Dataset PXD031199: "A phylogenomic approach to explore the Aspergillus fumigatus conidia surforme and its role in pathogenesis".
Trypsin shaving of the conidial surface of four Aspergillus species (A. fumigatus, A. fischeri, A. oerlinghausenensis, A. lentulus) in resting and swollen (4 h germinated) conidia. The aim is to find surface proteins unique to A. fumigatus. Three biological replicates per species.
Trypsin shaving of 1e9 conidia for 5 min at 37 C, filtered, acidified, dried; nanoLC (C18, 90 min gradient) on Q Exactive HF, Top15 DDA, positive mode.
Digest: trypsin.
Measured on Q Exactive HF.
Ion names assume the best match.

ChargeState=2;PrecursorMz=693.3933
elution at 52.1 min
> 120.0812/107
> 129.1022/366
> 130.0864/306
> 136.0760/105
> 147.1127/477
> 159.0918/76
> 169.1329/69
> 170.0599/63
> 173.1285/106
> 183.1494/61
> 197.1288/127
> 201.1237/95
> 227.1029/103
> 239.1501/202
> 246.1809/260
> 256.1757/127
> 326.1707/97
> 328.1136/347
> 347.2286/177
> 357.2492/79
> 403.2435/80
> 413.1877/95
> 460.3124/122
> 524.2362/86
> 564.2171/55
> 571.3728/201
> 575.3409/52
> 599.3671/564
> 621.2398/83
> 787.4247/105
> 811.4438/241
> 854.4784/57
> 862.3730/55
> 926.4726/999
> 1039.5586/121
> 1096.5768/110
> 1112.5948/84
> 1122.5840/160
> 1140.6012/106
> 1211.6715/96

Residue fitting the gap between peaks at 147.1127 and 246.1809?
Here the gap is 99.0682, a match for valine (V) with its residue mass of 99.0684.

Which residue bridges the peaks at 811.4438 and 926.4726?
Subtraction gives 115.0288, which matches the residue mass of aspartate (D) (115.0269).

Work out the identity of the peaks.
147.1127 → y1
246.1809 → y2
347.2286 → y3
460.3124 → y4
575.3409 → y5
787.4247 → y7
256.1757 → b2
403.2435 → b3
599.3671 → b5
811.4438 → b7
926.4726 → b8
1039.5586 → b9
1140.6012 → b10
129.1022 → y1-H2O
130.0864 → y1-NH3
1112.5948 → y10-H2O
239.1501 → b2-NH3
1122.5840 → b10-H2O
571.3728 → a5
169.1329 → int PV-CO
173.1285 → int TV-CO
197.1288 → int PV
201.1237 → int TV
328.1136 → int PDD
524.2362 → int PVPDD
120.0812 → F immonium

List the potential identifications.
  VRFPVPDDITVK (prob. 99%)

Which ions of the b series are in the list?
b2, b3, b5, b7, b8, b9 and b10.

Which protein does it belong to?
Class I hydrophobin 1 (rodA, P41746, Aspergillus fumigatus), residues 39 to 50 (shared; other genes: 5).

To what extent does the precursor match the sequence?
Calculated m/z 693.3930 implies an error of +0.4 ppm.

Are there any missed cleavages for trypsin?
Missed after R2; count 1.